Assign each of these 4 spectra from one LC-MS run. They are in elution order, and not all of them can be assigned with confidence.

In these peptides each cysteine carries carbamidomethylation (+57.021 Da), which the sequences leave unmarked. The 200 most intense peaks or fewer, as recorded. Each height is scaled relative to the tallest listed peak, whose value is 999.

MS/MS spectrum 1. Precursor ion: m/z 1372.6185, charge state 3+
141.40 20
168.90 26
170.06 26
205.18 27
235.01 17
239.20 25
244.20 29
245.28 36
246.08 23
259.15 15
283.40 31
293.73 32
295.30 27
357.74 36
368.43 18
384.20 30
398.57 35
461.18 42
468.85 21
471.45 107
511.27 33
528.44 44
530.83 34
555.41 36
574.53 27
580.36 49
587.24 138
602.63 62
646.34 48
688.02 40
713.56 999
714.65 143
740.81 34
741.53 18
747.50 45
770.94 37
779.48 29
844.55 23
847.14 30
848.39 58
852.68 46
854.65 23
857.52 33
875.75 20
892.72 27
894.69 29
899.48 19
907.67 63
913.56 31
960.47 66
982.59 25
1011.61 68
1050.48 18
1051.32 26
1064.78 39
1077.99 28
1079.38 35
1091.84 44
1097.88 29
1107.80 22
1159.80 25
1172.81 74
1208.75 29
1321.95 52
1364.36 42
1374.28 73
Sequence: no reliable match

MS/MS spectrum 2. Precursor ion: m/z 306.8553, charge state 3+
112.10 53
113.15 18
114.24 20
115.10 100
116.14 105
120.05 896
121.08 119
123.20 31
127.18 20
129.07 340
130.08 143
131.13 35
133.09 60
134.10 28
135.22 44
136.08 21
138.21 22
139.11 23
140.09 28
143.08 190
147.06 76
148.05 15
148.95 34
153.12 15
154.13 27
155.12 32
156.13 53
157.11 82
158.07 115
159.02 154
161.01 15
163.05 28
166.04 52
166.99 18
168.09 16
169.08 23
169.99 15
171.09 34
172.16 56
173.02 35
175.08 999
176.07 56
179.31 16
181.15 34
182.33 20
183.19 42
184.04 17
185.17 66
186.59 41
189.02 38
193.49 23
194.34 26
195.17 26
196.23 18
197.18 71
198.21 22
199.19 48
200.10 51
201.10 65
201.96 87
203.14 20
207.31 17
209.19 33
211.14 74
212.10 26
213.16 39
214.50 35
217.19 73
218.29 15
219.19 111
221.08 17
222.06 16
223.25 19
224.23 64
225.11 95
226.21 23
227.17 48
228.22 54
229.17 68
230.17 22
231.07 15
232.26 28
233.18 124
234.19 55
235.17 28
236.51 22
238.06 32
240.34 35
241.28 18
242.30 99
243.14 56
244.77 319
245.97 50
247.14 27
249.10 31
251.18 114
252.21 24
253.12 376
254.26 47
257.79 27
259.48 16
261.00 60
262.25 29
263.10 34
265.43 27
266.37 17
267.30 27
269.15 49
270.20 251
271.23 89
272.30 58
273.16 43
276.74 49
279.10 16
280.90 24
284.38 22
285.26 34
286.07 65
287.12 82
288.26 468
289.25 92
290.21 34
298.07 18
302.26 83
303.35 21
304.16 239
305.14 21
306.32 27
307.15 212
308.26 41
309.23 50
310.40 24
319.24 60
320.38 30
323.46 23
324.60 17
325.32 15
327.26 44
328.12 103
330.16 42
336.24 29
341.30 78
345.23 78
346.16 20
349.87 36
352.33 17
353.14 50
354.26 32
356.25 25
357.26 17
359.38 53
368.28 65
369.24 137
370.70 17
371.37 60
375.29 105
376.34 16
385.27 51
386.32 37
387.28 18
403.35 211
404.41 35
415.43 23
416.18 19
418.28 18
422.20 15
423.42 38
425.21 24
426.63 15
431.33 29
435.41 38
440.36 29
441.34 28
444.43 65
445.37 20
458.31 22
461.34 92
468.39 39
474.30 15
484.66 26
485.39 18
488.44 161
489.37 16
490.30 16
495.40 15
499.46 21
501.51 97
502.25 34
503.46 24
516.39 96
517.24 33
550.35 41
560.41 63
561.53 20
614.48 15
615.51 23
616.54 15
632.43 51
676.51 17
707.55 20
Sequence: IRVFVER
P(correct): 70%
Annotated peaks: y1 175.08; Imm-F 120.05; b2-NH3 253.12; b2 270.20; y2 304.16; y6++ or y3 403.35; b3 369.24; y1-NH3 158.07; b4 516.39; y1-H2O 157.11; y2-NH3 287.12; b4 M+1 517.24

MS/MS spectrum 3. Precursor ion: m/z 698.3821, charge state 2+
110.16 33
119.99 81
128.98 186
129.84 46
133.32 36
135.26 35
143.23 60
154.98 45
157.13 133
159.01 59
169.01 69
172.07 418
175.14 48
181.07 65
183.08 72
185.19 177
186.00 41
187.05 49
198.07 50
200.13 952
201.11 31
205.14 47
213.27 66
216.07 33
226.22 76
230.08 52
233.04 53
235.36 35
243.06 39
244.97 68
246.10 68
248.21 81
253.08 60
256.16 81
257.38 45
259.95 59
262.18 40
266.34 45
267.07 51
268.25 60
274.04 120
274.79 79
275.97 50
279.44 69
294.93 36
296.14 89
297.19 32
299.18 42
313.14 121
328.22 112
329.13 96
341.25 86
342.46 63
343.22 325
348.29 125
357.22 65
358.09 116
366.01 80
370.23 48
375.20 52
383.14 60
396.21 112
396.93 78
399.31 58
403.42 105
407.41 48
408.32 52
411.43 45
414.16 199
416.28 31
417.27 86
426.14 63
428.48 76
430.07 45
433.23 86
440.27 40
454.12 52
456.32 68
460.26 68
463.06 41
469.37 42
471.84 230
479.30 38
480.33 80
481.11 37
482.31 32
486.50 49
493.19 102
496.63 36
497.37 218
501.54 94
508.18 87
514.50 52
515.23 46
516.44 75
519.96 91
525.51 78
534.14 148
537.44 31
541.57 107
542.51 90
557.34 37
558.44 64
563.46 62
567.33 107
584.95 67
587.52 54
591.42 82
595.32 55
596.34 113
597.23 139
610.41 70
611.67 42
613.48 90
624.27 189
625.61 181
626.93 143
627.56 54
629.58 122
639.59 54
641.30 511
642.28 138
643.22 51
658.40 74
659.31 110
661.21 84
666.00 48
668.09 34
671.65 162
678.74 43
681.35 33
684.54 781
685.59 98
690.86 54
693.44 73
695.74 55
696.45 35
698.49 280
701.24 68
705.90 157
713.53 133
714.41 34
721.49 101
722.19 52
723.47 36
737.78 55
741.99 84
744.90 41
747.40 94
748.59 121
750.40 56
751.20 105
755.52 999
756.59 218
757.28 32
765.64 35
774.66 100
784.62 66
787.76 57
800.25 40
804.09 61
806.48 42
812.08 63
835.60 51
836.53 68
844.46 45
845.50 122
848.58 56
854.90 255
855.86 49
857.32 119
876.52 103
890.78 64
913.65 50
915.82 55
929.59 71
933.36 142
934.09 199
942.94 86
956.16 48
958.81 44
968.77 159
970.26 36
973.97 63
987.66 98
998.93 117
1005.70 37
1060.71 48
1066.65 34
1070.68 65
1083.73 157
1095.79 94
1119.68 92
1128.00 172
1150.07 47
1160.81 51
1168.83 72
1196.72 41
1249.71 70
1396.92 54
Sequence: no reliable match

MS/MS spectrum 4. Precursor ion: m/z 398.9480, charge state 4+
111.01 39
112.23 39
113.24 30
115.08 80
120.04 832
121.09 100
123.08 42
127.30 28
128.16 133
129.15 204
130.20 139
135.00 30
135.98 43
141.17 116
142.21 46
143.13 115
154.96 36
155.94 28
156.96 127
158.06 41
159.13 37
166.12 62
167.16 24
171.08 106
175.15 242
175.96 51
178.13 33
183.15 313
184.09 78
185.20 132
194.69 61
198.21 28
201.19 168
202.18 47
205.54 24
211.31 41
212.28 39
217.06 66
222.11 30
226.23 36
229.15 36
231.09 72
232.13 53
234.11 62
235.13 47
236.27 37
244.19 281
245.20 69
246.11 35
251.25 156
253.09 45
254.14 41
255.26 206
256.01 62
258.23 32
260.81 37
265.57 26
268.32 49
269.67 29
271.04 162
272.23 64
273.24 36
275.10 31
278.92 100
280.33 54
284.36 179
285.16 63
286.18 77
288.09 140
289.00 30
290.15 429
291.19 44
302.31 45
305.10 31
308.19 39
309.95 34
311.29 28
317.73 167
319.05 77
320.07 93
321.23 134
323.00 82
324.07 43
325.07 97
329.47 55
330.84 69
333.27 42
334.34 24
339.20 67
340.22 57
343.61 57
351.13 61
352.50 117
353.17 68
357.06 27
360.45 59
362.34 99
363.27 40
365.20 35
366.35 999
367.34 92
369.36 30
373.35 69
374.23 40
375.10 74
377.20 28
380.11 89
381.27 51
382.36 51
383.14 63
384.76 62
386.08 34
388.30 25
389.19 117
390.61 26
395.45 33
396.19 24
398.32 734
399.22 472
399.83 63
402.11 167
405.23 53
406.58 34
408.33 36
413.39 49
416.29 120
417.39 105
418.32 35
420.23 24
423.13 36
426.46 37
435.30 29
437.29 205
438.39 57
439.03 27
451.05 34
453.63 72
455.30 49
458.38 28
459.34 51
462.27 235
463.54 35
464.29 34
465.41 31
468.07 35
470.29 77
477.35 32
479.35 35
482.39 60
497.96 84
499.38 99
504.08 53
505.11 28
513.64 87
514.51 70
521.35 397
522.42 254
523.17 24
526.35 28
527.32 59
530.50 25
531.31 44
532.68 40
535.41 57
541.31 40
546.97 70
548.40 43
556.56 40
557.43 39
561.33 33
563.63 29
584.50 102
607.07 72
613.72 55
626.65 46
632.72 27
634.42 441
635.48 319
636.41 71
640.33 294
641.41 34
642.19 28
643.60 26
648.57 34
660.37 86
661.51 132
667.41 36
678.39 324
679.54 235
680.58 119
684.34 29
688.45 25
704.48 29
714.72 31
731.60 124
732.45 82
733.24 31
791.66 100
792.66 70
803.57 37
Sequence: no confident match

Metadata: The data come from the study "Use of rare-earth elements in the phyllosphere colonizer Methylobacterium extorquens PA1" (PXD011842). The sample material stems from Methylorubrum extorquens PA1. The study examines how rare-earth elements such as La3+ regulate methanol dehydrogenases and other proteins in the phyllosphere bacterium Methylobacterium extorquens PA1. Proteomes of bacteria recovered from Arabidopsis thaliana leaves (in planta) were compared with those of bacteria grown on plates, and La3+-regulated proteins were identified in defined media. Experimental condition: strain: PA1; material: bacterial cells. The proteins underwent trypsin digestion. MS2 spectra: HCD, acquired on Orbitrap Fusion. Fragments were measured at unit resolution, so match them within 0.5 m/z.